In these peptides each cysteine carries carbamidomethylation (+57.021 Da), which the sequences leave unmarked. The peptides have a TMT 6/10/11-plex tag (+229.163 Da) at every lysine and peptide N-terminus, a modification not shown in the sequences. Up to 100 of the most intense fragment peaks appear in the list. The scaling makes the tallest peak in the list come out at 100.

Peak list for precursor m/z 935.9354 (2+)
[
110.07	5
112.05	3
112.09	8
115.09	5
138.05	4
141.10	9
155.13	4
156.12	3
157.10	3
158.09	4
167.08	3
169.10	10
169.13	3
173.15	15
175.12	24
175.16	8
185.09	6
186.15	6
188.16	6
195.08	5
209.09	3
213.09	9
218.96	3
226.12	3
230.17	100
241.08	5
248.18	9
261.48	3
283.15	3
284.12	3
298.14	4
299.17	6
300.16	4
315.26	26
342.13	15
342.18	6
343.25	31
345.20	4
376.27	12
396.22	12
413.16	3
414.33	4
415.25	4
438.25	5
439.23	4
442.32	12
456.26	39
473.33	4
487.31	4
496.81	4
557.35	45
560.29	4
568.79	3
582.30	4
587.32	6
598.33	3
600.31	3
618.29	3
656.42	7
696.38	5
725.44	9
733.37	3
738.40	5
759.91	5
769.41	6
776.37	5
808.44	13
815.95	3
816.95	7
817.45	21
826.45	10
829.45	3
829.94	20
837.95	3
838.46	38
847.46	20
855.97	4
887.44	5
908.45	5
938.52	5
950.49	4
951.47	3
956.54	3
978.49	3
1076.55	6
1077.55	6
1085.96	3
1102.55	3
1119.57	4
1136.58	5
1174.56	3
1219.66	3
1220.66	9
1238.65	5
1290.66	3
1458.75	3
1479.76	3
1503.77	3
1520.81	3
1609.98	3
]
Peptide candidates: {"LVDVS[Phospho]PDRGS[Phospho]PPSR": 0.99}
Chemical formula: C70[13C]4H126N21[15N]O30P2
Theoretical neutral mass: 1869.8590 Da
Precursor mass error: -1.5 ppm
Matched intensity: 41%
Backbone bonds with an ion: 6 of 13
From protein: G2 and S phase-expressed protein 1 (GTSE1, Q9NYZ3)
Peak annotations: immonium R-NH3 = 112.09, y1-NH3 = 158.09, y1 = 175.12, intact tag = 230.17, a1 = 315.26, y3-NH3 = 342.18, b1 = 343.25, a2 = 414.33, y4-H2O = 438.25, y4-NH3 = 439.23, b2 = 442.32, y4 = 456.26, b3 = 557.35, y6-H3PO4 = 582.30, b4 = 656.42, b5-H3PO4 = 725.44, y7-H3PO4 = 738.40, y9-H3PO4 = 950.49, b8-NH3 = 1174.56

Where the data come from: The sample material stems from Homo sapiens. enzyme=trypsin. Source instrument: Q Exactive.